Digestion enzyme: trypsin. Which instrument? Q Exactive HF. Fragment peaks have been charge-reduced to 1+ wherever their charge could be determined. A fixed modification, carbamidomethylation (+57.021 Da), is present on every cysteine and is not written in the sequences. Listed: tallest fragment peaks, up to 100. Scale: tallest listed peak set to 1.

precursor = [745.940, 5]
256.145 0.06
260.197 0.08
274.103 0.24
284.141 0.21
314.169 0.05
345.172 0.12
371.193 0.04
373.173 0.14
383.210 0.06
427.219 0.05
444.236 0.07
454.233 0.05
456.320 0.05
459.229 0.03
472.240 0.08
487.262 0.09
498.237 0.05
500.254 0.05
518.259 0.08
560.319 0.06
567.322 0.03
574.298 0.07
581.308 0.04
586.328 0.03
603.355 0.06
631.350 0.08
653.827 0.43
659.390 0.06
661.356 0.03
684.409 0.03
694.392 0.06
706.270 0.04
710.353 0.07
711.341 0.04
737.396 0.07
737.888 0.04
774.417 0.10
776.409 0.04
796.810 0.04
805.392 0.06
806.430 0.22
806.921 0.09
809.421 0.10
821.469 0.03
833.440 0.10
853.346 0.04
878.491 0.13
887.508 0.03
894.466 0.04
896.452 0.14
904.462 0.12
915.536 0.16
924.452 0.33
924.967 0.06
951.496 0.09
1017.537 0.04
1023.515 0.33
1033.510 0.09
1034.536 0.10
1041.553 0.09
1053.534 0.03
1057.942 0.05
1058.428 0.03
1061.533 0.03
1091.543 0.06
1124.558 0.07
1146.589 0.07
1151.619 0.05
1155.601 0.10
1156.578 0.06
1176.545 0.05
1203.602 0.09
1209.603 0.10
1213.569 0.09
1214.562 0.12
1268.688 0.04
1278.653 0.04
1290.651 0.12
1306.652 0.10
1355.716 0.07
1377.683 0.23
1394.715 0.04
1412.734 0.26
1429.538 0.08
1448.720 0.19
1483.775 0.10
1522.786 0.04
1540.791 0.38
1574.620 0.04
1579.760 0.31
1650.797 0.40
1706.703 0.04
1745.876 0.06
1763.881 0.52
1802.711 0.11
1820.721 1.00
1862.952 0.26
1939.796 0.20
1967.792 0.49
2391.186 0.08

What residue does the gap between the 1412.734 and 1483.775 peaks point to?
With a residue mass of 71.037, alanine (A) matches the gap of 71.041.

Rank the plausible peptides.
{"AQGSHMYDEDGHTYLDFFAGAGSLNYGHNNPVLK": "99%"}

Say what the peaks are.
260.197 = y2; 456.320 = y4; 684.409 = y6; 706.270 = b13-H2O²⁺; 796.810 = b14²⁺; 806.430 = y16²⁺; 821.469 = y7; 853.346 = b15²⁺; 878.491 = y8; 1041.553 = y9; 1057.942 = b18²⁺; 1155.601 = y10; 1268.688 = y11; 1355.716 = y12; 1394.715 = y13-H2O; 1412.734 = y13; 1429.538 = b13; 1483.775 = y14; 1522.786 = y15-H2O; 1540.791 = y15; 1574.620 = b14-H2O; 1802.711 = b16-H2O; 1820.721 = b16; 1939.796 = a17; 1967.792 = b17